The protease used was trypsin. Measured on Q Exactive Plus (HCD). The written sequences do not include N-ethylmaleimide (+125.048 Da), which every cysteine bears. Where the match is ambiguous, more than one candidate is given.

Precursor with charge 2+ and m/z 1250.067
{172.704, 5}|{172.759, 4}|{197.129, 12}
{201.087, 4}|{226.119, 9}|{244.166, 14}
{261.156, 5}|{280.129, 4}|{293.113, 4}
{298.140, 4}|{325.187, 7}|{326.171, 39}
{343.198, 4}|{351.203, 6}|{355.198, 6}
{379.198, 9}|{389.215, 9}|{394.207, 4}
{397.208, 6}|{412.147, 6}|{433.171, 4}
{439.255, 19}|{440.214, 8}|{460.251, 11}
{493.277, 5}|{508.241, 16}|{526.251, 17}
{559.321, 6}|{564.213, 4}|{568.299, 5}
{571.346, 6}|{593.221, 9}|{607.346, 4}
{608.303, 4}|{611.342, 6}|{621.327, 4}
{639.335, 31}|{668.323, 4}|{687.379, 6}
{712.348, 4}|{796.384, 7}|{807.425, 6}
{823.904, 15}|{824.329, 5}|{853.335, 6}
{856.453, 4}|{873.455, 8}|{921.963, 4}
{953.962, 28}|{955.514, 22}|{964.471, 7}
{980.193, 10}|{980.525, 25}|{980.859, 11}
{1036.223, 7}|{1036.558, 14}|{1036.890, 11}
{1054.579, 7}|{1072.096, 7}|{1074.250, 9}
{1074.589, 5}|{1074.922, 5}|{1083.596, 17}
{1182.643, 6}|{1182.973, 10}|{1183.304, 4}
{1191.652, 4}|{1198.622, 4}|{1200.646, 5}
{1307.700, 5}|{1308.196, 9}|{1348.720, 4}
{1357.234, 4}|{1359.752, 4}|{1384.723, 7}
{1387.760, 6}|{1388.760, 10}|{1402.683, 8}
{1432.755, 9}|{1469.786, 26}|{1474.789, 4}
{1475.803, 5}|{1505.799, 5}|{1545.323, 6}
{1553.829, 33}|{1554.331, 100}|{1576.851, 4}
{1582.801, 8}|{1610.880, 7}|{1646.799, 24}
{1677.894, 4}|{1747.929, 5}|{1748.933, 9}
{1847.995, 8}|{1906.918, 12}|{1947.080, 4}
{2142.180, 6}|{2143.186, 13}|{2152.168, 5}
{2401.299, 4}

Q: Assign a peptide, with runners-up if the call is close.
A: GDYEGAPYPFGM(ox)DPIWQVAGANK 99%

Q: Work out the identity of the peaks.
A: 261.156 -> y2, 389.215 -> y4, 460.251 -> y5, 559.321 -> y6, 593.221 -> b6, 687.379 -> y7, 823.904 -> y15(2+), 853.335 -> b8, 873.455 -> y8, 921.963 -> y17-CH4SO(2+), 953.962 -> y17(2+), 1083.596 -> y10, 1198.622 -> y11, 1402.683 -> y13, 1582.801 -> y15-CH4SO, 1646.799 -> y15, 1906.918 -> y17

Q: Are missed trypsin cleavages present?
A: No missed cleavages.

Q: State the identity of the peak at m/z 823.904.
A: That's y15(2+) at m/z 823.904, in other words the last 15 residues (PFGMDPIWQVAGANK), charge 2+.